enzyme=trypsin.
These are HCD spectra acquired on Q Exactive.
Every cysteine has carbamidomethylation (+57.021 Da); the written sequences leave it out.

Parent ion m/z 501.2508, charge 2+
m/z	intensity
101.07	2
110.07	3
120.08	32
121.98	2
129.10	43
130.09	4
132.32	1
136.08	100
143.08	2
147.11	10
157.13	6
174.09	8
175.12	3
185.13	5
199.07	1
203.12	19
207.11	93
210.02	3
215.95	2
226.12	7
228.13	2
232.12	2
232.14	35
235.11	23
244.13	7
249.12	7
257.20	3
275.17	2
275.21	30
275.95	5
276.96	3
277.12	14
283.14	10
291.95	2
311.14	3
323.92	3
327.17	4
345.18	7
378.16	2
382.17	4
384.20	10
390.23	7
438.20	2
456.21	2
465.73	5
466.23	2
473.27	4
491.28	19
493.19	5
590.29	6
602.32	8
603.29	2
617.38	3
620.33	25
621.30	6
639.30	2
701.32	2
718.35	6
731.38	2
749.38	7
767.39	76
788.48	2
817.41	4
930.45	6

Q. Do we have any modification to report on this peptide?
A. No, none to report.

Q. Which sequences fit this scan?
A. AYFETDKK
Confidence in the match: very strong

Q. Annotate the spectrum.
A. immonium Y at 136.08; a2 at 207.11; y6 at 767.39; y1-18 at 129.10; immonium F at 120.08; y2 at 275.21; y5 at 620.33; b2 at 235.11; y4 at 491.28; internal FE at 277.12; y6^2 at 384.20; internal YF-28 at 283.14; y1 at 147.11; y5-18 at 602.32; y6-18 at 749.38; internal FE-28 at 249.12; internal TDK at 345.18; internal DK at 244.13; y3 at 390.23; y7 at 930.45; y7^2 at 465.73; internal FETD at 493.19; y1-17 at 130.09; b3 at 382.17; y4-18 at 473.27; internal TDK-18 at 327.17; internal YF at 311.14; y2-18 at 257.20; internal FET at 378.16

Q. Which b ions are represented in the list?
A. b2 and b3.

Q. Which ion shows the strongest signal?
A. Ion immonium Y is the peak at m/z 136.08: the immonium ion of tyrosine.